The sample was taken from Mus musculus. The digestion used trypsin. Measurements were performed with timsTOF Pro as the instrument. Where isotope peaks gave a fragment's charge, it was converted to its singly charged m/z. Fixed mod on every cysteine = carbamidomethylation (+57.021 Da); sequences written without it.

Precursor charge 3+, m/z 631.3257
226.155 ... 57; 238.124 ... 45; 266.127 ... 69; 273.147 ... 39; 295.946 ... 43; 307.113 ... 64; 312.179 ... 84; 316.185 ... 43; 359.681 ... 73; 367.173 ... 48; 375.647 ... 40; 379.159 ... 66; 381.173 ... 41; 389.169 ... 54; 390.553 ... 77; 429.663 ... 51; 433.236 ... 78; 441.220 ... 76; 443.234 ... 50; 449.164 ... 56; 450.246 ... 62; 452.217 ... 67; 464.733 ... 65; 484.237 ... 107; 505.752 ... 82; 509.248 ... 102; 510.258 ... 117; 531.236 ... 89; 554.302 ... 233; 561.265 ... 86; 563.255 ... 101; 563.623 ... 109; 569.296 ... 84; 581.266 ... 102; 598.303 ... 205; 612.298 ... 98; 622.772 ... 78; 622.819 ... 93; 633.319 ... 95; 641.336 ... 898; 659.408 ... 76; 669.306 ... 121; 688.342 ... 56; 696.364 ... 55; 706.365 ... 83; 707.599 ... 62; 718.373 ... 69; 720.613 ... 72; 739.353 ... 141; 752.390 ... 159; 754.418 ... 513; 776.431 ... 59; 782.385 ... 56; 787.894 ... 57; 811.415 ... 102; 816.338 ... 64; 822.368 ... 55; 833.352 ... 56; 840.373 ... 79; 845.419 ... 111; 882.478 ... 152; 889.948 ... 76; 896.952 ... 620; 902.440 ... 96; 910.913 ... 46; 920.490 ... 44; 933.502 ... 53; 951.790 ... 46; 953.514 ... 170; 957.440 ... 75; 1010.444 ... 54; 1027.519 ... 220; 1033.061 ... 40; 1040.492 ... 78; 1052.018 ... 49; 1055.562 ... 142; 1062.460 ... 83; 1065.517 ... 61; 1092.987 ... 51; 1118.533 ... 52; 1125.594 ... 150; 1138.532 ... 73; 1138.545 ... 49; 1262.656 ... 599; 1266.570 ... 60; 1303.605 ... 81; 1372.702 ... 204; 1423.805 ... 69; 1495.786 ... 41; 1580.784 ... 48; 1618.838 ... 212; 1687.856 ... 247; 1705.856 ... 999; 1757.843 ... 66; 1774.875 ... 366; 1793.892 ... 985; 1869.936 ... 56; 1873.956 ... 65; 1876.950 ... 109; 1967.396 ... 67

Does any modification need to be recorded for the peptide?
No, there is none to report.

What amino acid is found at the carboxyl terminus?
Arginine (R)

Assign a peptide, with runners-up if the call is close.
- VSSDLQHATAQLSLEHR	99%

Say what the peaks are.
- 266.127: int(QH)
- 312.179: y_2
- 389.169: b_4
- 441.220: y_3
- 450.246: int(LQHA)
- 484.237: b_5-H2O
- 505.752: b_10^2+
- 554.302: y_4
- 561.265: b_11-NH3^2+
- 598.303: y_16^3+
- 612.298: b_6-H2O
- 622.819: y_11-H2O^2+
- 641.336: y_5
- 754.418: y_6
- 782.385: b_15-NH3^2+
- 882.478: y_7
- 896.952: y_16^2+
- 953.514: y_8
- 1125.594: y_10
- 1138.545: b_11
- 1262.656: y_11
- 1372.702: y_12-H2O
- 1580.784: b_15
- 1618.838: y_14
- 1687.856: y_15-H2O
- 1705.856: y_15
- 1774.875: y_16-H2O